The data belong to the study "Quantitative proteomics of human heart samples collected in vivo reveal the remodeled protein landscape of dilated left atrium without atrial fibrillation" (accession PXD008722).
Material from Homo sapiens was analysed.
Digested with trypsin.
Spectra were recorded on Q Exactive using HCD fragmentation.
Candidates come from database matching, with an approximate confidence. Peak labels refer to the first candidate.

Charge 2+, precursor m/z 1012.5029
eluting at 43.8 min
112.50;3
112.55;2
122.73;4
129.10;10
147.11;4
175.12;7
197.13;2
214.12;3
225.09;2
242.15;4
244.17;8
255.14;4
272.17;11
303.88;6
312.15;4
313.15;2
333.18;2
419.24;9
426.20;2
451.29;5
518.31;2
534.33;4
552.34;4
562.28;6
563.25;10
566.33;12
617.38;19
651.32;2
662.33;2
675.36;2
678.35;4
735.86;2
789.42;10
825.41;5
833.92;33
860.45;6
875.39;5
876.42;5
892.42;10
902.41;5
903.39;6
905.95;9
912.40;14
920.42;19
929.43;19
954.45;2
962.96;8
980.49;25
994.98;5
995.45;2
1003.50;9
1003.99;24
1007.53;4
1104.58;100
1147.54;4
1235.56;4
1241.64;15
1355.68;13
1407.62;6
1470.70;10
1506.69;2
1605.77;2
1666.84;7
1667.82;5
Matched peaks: 175.12: y1 +R, 272.17: y2 +P, 419.24: y3 +F, 518.31: y4 +V, 617.38: y5 +V, 789.42: y7 +GD, 860.45: y8 +A, 1007.53: y9 +F, 1104.58: y10 +P, 1241.64: y11 +H, 1355.68: y12 +N, 678.35: y12^2, 1470.70: y13 +D, 735.86: y13^2, 1666.84: y15 +PV, 833.92: y15^2, 905.95: y17^2 +GS, 962.96: y18^2 +N, 214.12: b2 +VN, 920.42: b9, 1407.62: b14, 1506.69: b15 +V, 1605.77: b16 +V, 255.14: y2-NH3, 825.41: y15-NH3^2, 954.45: y18-NH3^2, 651.32: b7-H2O, 902.41: b9-H2O, 903.39: b9-NH3, 892.42: a9, 1003.50: precursor-H2O^2, 1003.99: precursor-NH3^2, 197.13: PV internal, 312.15: PVD internal, 426.20: PVDN internal, 563.25: PVDNH internal
Peptide call: VNGSPVDNHPFAGDVVFPR [99%]
Molecular formula: C91H134N26O27 | Calculated mass: 2022.9912 Da | Precursor error: +0.0 ppm | Bond coverage: 15 of 18 | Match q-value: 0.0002 | Protein: Neural cell adhesion molecule L1-like protein (CHL1, O00533)